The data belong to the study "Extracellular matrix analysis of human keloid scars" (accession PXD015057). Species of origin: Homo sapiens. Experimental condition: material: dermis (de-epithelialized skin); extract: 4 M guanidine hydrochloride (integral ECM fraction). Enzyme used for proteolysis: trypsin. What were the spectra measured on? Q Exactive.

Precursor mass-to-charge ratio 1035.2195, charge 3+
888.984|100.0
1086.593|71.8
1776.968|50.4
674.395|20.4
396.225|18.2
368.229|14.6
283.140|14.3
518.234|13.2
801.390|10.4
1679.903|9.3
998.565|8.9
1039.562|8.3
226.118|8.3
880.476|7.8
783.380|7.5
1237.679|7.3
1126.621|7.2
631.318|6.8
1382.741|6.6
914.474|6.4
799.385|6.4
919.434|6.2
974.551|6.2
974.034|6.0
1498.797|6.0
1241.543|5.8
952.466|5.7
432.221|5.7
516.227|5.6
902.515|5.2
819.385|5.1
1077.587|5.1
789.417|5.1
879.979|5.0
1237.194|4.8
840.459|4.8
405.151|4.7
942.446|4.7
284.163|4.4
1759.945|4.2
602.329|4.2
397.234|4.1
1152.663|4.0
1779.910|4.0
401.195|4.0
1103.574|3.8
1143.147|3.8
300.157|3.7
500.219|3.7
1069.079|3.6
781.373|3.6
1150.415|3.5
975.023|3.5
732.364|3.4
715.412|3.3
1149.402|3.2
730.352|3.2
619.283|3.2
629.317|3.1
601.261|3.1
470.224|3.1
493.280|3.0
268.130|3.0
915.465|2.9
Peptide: IADTN(+0.98)ITSIPQGLPPSLTELHLDGNKISR with an M+2 precursor
Chance of being right: 0.90
Modifications: deamidation on N5
Chemical formula: C135H225N37O46
Backbone bonds with an ion: 16 of 28
Neutral mass: 3102.637 Da (M+2 peak)
Order not shown by the fragments: I1-D3, P10-Q11, G12-L13, P15-L17, T18-E19, G24-R29
Fragment assignments:
- int(PQ), 226.118
- int(PQG), 283.140
- b3, 300.157
- int(IPQG), 396.225
- b4, 401.195
- int(ELHL), 493.280
- b5, 516.227
- b6, 629.317
- y6, 674.395
- b7, 730.352
- y7, 789.417
- b8-18, 799.385
- y15^2, 840.459
- y16-18^2, 879.979
- y16-17^2, 880.476
- y16^2, 888.984
- y8, 902.515
- y18^2, 974.034
- y9, 1039.562
- y20-18^2, 1077.587
- y20^2, 1086.593
- y21^2, 1143.147
- y10, 1152.663
- y23^2, 1237.194
- y12, 1382.741
- y15, 1679.903
- y16-17, 1759.945
- y16, 1776.968